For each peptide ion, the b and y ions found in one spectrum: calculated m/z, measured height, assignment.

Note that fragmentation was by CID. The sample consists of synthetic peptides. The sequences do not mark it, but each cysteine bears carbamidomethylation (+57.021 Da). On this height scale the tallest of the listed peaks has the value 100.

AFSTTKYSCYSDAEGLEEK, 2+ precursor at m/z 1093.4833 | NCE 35
306.145  1 b3+
405.198  8 y3+
407.193  1 b4+
489.225  2 y9++
508.240  5 b5+
518.282  6 y4+
575.304  46 y5+
605.266  2 b10++
636.335  9 b6+
648.782  1 b11++
694.288  1 y12++
704.346  17 y6+
706.295  2 b12++
741.814  3 b13++
775.383  88 y7+
799.398  42 b7+
806.335  2 b14++
834.846  4 b15++
839.867  18 y14++
886.430  16 b8+
890.391  40 y15++
890.410  40 y8+
891.388  15 b16++
955.909  2 b17++
977.442  42 y9+
984.431  43 y17++
1020.431  7 b18++
1046.461  15 b9+
1057.965  6 y18++
1140.505  29 y10+
1209.525  13 b10+
1296.557  10 b11+
1300.536  31 y11+
1387.568  100 y12+
1411.583  53 b12+
1482.621  10 b13+
1550.631  99 y13+
1611.663  24 b14+
1668.685  3 b15+
1678.726  17 y14+
1779.774  6 y15+
1781.769  11 b16+
1880.822  1 y16+
1910.811  11 b17+
1967.854  1 y17+

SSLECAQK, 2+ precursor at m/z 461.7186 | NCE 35
147.113  17 y1+
175.071  23 b2+
253.623  1 y4++
275.171  7 y2+
288.155  8 b3+
346.208  8 y3+
374.687  100 y6++
417.198  27 b4+
418.203  15 y7++
506.239  43 y4+
577.229  5 b5+
635.282  94 y5+
648.266  7 b6+
748.366  96 y6+
776.324  32 b7+
835.398  3 y7+

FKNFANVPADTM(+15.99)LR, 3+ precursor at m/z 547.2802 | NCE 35
175.119  1 y1+
268.647  1 y4++
269.145  1 b4++
276.171  1 b2+
288.203  1 y2+
304.663  1 b5++
326.160  1 y5++
361.679  2 y6++
361.685  2 b6++
390.214  1 b3+
410.205  100 y7++
411.219  49 b7++
435.238  1 y3+
459.739  9 y8++
459.745  9 b8++
495.264  3 b9++
516.761  1 y9++
536.286  6 y4+
537.282  1 b4+
603.301  1 b11++
608.319  2 b5+
651.313  5 y5+
676.819  2 b12++
682.835  4 y12++
722.350  9 y6+
722.362  9 b6+
733.361  3 b13++
746.882  1 y13++
819.403  44 y7+
821.430  42 b7+
918.471  1 y8+
918.483  1 b8+
989.520  1 b9+
1032.514  1 y9+
1104.547  1 b10+

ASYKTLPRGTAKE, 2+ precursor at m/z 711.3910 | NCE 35
276.155  3 y2+
322.140  1 b3+
331.185  1 y6++
332.687  1 b6++
347.193  1 y3+
381.213  1 b7++
436.253  1 y8++
448.240  1 y4+
450.235  5 b4+
459.264  1 b8++
486.777  1 y9++
487.775  1 b9++
505.262  3 y5+
538.298  1 b10++
550.825  28 y10++
551.282  28 b5+
573.817  4 b11++
632.356  24 y11++
637.864  100 b12++
661.363  3 y6+
664.366  17 b6+
675.872  9 y12++
758.416  68 y7+
761.419  1 b7+
871.500  34 y8+
917.520  4 b8+
972.547  81 y9+
974.542  2 b9+
1075.589  2 b10+
1100.642  8 y10+
1146.627  6 b11+
1263.706  1 y11+
1274.722  1 b12+

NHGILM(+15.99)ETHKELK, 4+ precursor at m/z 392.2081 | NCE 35
126.558  1 b2++
147.113  2 y1+
155.069  1 b3++
173.116  1 y4+++
195.123  1 y3++
211.611  1 b4++
252.109  6 b2+
252.485  6 y6+++
259.171  5 y4++
260.197  8 y2+
268.153  3 b5++
309.131  6 b3+
327.700  10 y5++
341.671  7 b6++
344.511  11 y8+++
350.499  2 b9+++
378.224  17 y6++
382.206  34 y9+++
389.239  1 y3+
393.198  1 b10+++
406.192  3 b7++
419.901  1 y10+++
422.215  48 b4+
438.908  7 y11+++
442.745  31 y7++
456.716  5 b8++
484.594  17 y12+++
516.263  100 y8++
517.334  29 y4+
525.245  1 b9++
535.299  10 b5+
572.805  24 y9++
589.293  1 b10++
629.347  1 y10++
654.393  1 y5+
657.858  1 y11++
682.334  1 b6+
710.356  1 b12++
726.387  1 y12++
755.441  1 y6+
811.377  1 b7+
884.484  1 y7+
912.424  1 b8+

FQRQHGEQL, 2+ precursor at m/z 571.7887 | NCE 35
260.160  7 y2+
276.134  4 b2+
280.651  1 b4++
349.180  1 b5++
377.691  2 b6++
389.203  1 y3+
432.235  9 b3+
434.225  2 y7++
442.212  19 b7++
446.225  4 y4+
498.254  6 y8++
506.241  100 b8++
560.294  11 b4+
583.283  7 y5+
697.353  47 b5+
711.342  1 y6+
754.374  9 b6+
867.443  13 y7+
883.417  25 b7+
995.502  1 y8+
1011.476  1 b8+

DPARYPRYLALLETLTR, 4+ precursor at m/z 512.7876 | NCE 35
175.119  3 y1+
195.129  1 y3++
213.087  1 b2+
220.616  1 b4++
245.653  5 y4++
276.167  14 y2+
284.124  1 b3+
286.152  1 b7+++
302.148  1 b5++
310.174  4 y5++
340.507  1 b8+++
350.674  1 b6++
366.716  4 y6++
378.201  2 b9+++
389.251  11 y3+
401.880  3 b10+++
423.258  3 y7++
428.725  1 b7++
439.575  5 b11+++
440.225  3 b4+
482.621  2 y12+++
490.298  23 y4+
510.257  1 b8++
536.975  1 y13+++
566.799  1 b9++
602.317  42 b10++
603.289  31 b5+
612.688  1 y15+++
619.341  16 y5+
645.039  2 y16+++
658.859  100 b11++
700.341  1 b6+
715.401  56 b12++
723.427  1 y12++
732.425  1 y6+
779.922  20 b13++
830.446  5 b14++
845.509  1 y7+
856.442  1 b7+
886.988  1 b15++
916.546  1 y8+
918.528  1 y15++
937.512  1 b16++
1019.506  1 b8+

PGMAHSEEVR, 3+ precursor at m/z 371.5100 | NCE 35
155.081  9 b2+
175.119  15 y1+
202.119  1 y3++
247.613  56 b5++
274.187  51 y2+
286.122  5 b3+
291.129  19 b6++
310.156  19 y5++
355.650  51 b7++
357.159  31 b4+
378.685  15 y6++
403.230  21 y3+
414.204  22 y7++
420.171  38 b8++
469.705  6 b9++
479.724  37 y8++
494.218  14 b5+
508.235  100 y9++
532.273  16 y4+
581.250  1 b6+
619.305  43 y5+
710.293  1 b7+
756.363  2 y6+
827.401  1 y7+
839.335  1 b8+

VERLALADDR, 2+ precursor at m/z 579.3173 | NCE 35
175.119  11 y1+
229.118  1 b2+
290.146  59 y2+
295.151  1 y5++
377.235  1 b7++
385.219  3 b3+
387.211  1 y7++
405.173  1 y3+
434.748  1 b8++
465.262  11 y8++
476.210  2 y4+
492.261  1 b9++
498.303  1 b4+
529.783  1 y9++
569.341  3 b5+
589.294  1 y5+
660.331  4 y6+
682.425  2 b6+
753.462  3 b7+
773.415  6 y7+
868.489  100 b8+
929.516  1 y8+
983.516  19 b9+

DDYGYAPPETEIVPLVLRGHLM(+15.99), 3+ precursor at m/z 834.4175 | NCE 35
279.137  1 y2+
315.163  1 y5++
394.124  1 b3+
416.196  1 y3+
421.239  1 y7++
451.146  2 b4+
473.218  1 y4+
526.308  1 y9++
575.842  1 y10++
614.209  8 b5+
629.319  1 y5+
632.384  1 y11++
685.246  20 b6+
696.905  1 y12++
742.403  1 y6+
747.429  1 y13++
782.299  1 b7+
841.471  1 y7+
860.477  1 y15++
879.352  1 b8+
909.003  100 y16++
944.522  46 y17++
954.555  1 y8+
1026.053  6 y18++
1043.528  1 b19++
1051.608  1 y9+
1054.564  10 y19++
1109.442  1 b10+
1136.096  1 y20++
1150.677  1 y10+
1168.600  1 b21++
1193.609  1 y21++
1238.485  1 b11+
1263.761  1 y11+
1351.569  1 b12+
1392.803  1 y12+
1450.637  1 b13+
1493.851  1 y13+

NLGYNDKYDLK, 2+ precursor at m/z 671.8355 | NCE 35
228.134  7 b2+
260.197  38 y2+
285.156  7 b3+
375.224  2 y3+
403.196  1 b7++
448.219  3 b4+
448.230  3 y7++
484.727  1 b8++
529.761  2 y8++
538.287  7 y4+
542.241  1 b9++
558.272  42 y9++
562.262  1 b5+
598.783  2 b10++
614.814  17 y10++
666.382  6 y5+
677.289  1 b6+
781.409  5 y6+
805.384  2 b7+
895.452  17 y7+
968.447  3 b8+
1058.515  9 y8+
1083.474  100 b9+
1115.537  48 y9+
1196.558  21 b10+
1228.621  1 y10+

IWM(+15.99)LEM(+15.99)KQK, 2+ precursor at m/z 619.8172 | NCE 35
275.171  11 y2+
300.171  39 b2+
340.176  2 y5++
396.718  1 y6++
403.266  10 y3+
447.206  24 b3+
470.236  40 y7++
482.735  3 b7++
546.764  10 b8++
550.302  39 y4+
560.290  9 b4+
563.275  100 y8++
679.344  30 y5+
689.333  20 b5+
792.428  56 y6+
836.368  13 b6+
939.464  72 y7+
964.463  15 b7+
1092.522  30 b8+
1125.543  2 y8+